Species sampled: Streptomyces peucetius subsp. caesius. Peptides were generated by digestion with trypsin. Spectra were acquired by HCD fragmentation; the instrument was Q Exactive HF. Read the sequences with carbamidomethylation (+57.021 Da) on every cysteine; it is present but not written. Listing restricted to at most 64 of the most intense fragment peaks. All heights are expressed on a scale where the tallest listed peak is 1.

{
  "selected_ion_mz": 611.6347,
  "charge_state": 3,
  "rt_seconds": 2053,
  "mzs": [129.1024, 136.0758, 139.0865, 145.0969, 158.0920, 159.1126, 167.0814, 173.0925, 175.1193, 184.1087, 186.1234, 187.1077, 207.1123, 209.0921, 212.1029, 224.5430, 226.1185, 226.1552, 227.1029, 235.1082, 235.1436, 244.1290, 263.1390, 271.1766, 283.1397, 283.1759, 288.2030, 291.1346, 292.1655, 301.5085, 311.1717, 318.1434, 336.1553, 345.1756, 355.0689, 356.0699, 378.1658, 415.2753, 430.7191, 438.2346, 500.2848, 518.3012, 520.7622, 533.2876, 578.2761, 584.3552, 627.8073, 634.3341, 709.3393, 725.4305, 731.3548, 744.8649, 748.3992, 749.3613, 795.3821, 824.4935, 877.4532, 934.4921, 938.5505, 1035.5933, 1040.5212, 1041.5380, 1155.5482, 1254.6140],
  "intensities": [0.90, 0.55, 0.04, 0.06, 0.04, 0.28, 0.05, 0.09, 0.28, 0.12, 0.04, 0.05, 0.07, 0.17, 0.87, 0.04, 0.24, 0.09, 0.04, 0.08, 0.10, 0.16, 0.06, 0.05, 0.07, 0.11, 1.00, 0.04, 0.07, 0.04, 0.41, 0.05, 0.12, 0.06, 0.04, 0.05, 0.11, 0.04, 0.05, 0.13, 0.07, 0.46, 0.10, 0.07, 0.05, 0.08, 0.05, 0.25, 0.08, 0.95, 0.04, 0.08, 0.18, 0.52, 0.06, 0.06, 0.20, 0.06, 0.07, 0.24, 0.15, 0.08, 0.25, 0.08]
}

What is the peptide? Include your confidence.
DKTAYVDYKDTNMLR (secure, 99%)

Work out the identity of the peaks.
136.0758 is imm Y, 158.0920 is y1-NH3, 173.0925 is b3²⁺, 175.1193 is y1, 207.1123 is int AY-CO, 226.1185 is b2-H2O, 227.1029 is b2-NH3, 235.1082 is int AY, 235.1436 is int YV-CO, 244.1290 is b2, 263.1390 is int YV, 271.1766 is y2-NH3, 288.2030 is y2, 292.1655 is int YK, 318.1434 is int TAY-H2O, 336.1553 is int TAY, 345.1756 is b3, 378.1658 is int YVD, 430.7191 is y7-NH3²⁺, 520.7622 is y8²⁺, 533.2876 is y4, 578.2761 is y9²⁺, 627.8073 is y10²⁺, 634.3341 is y5, 709.3393 is y11²⁺, 731.3548 is y6-H2O, 744.8649 is y12²⁺, 749.3613 is y6, 795.3821 is y13²⁺, 877.4532 is y7, 1040.5212 is y8, 1155.5482 is y9, 1254.6140 is y10